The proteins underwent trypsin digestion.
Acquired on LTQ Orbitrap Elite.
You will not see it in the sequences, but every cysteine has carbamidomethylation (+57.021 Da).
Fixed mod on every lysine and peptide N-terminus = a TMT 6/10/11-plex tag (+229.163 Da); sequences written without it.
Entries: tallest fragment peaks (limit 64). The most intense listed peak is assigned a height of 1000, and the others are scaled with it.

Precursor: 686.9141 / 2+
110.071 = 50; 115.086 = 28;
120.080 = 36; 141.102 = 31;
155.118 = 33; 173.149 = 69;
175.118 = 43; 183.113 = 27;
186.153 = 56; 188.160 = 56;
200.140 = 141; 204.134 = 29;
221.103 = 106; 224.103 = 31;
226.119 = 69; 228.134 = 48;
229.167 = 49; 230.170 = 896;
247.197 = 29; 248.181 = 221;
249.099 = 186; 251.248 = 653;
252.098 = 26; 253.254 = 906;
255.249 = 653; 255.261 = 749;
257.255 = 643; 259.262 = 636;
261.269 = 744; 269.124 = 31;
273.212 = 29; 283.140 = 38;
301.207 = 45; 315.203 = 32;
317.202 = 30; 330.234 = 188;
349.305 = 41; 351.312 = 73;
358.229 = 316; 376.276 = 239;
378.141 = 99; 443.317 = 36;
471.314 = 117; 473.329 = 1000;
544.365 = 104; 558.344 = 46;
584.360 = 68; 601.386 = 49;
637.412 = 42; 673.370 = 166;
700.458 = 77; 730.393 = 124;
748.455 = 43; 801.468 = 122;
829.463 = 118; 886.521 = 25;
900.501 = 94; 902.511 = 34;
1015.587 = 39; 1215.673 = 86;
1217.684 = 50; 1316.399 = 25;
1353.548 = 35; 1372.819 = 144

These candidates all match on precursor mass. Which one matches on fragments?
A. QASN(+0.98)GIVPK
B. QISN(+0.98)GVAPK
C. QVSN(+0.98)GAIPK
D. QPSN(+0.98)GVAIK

Pick B, QISN(+0.98)GVAPK.

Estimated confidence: 99%
Peaks accounted for: {"228.134": "int GVA", "230.170": "tag ion", "330.234": "a_1", "358.229": "b_1", "376.276": "y_1", "443.317": "a_2", "471.314": "b_2", "473.329": "y_2", "544.365": "y_3", "558.344": "b_3", "673.370": "b_4", "700.458": "y_5", "730.393": "b_5", "801.468": "a_6", "829.463": "b_6", "900.501": "b_7", "902.511": "y_7", "1372.819": "precursor"}